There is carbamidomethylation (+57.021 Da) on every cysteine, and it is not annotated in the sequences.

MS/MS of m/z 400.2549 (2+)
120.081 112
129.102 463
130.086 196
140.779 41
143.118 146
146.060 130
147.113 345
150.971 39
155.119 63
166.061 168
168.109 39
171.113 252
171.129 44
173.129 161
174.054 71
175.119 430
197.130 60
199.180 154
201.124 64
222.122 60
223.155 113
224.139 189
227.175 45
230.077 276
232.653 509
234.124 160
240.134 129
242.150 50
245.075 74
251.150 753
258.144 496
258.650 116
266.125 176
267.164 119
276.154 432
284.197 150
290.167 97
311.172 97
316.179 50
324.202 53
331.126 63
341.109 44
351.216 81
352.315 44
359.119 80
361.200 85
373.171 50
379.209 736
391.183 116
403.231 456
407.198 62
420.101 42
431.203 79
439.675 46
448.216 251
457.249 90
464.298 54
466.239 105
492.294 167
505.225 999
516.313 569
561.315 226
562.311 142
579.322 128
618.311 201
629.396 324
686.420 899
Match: LGLLVER (98%)
Elemental formula: C36H66N10O10; Precursor error: -1.4 ppm; Bond coverage: 5 of 6; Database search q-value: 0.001; Organism: Legionella pneumophila
Assignments:
143.118: a2
171.113: b2
175.119: y1
284.197: b3
403.231: y3
516.313: y4
629.396: y5
686.420: y6

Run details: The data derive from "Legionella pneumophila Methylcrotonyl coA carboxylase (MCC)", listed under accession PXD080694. The study covers Legionella pneumophila subsp. pneumophila and Legionella pneumophila subsp. pneumophila str. Philadelphia 1. Proteins were subjected to digestion with trypsin. These spectra were measured on Orbitrap Exploris 240.